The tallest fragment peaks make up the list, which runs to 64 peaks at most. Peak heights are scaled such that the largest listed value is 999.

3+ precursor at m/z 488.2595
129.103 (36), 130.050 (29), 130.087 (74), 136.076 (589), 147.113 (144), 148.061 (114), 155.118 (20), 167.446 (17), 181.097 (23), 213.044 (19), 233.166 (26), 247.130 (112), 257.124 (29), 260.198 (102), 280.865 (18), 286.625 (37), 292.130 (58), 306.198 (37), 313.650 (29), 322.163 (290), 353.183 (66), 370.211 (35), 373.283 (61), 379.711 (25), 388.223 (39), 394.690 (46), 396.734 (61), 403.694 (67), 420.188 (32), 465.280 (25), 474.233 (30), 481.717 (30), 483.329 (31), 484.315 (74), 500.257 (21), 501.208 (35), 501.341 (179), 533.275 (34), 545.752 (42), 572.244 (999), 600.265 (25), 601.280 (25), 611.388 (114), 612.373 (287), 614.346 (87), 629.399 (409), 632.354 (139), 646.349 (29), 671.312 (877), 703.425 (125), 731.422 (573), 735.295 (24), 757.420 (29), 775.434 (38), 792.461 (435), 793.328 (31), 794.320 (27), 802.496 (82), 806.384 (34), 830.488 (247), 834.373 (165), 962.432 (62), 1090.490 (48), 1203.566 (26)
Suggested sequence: ADRGGDVYQQLLK, firm
Modified residues: none
Calculated monoisotopic mass: 1461.7576 Da
Precursor mass error: -0.6 ppm
Intensity explained: 66%
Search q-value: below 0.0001
Protein's organism: Ferrimicrobium acidiphilum
Measured neutral mass: 1461.757 Da
Cleavage: one end was not made by the enzyme
Order taken from the database: A1-D6
Peak assignments:
y_1-H2O 129.103
y_1-NH3 130.087
imm. Y 136.076
y_1 147.113
int(QQ) 257.124
y_2 260.198
b_6 2+ 286.625
int(YQ) 292.130
int(QQL) 370.211
y_3 373.283
y_6-NH3 2+ 388.223
y_6 2+ 396.734
int(YQQ) 420.188
b_9 2+ 481.717
y_4-H2O 483.329
y_4-NH3 484.315
y_4 501.341
int(YQQL) 533.275
b_10 2+ 545.752
b_6 572.244
y_5-NH3 612.373
y_5 629.399
b_7 671.312
y_6-NH3 775.434
y_6 792.461
a_8 806.384
b_8 834.373
b_9 962.432
b_10 1090.490
b_11 1203.566

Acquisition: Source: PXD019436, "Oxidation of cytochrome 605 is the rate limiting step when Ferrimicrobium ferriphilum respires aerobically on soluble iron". Biological source: Ferrimicrobium acidiphilum DSM 19497. Sample details: strain: DSM 19497; material: cells. Proteolysis: trypsin. The fragmentation method was HCD, and the measurements were made on Orbitrap Fusion.